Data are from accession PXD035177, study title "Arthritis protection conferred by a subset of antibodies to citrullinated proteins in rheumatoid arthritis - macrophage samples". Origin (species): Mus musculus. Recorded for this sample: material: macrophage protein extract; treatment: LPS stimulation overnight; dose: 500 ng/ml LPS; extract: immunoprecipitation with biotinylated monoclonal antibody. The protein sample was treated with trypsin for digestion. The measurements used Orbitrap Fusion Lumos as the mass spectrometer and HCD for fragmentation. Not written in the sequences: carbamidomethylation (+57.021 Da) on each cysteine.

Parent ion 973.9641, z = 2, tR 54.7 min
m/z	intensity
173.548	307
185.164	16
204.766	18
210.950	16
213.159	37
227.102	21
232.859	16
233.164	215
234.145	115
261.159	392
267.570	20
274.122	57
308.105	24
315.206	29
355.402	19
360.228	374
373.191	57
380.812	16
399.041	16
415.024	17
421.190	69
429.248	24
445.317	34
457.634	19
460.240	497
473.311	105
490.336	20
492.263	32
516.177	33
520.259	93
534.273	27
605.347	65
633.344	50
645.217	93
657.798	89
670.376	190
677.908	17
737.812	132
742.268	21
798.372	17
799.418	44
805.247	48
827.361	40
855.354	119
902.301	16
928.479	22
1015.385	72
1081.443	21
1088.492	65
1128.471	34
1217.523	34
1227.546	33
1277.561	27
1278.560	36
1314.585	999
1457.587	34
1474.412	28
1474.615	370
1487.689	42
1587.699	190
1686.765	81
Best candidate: FIVLCPECEEPIPESK (prob. 99%)
Theoretical neutral mass: 1945.9165 Da | Explained intensity: 78% | Bond coverage: 10 of 15 | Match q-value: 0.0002 | Protein match: XIAP-associated factor 1 (Xaf1, Q5NBU8) | Species: Mus musculus
Fragment ions:
| m/z | ion |
|---|---|
| 1314.585 | y11 |
| 460.240 | y4 |
| 261.159 | b2 |
| 360.228 | b3 |
| 1474.615 | y12 |
| 233.164 | a2 |
| 670.376 | y6 |
| 1587.699 | y13 |
| 737.812 | y12(2+) |
| 234.145 | y2 |
| 473.311 | b4 |
| 645.217 | PECEE internal |
| 657.798 | y11(2+) |
| 1686.765 | y14 |
| 605.347 | a5 |
| 1088.492 | y9 |
| 274.122 | LC internal |
| 373.191 | VLC internal |
| 633.344 | b5 |
| 799.418 | y7 |
| 1487.689 | b12 |
| 213.159 | IV internal |
| 1278.560 | b10 isotope |
| 1217.523 | y10 |
| 1457.587 | y12-NH3 |
| 445.317 | a4 |
| 516.177 | PECE internal |
| 1277.561 | b10 |
| 227.102 | PE internal |
| 742.268 | PECEEP internal |
| 185.164 | IV-CO internal |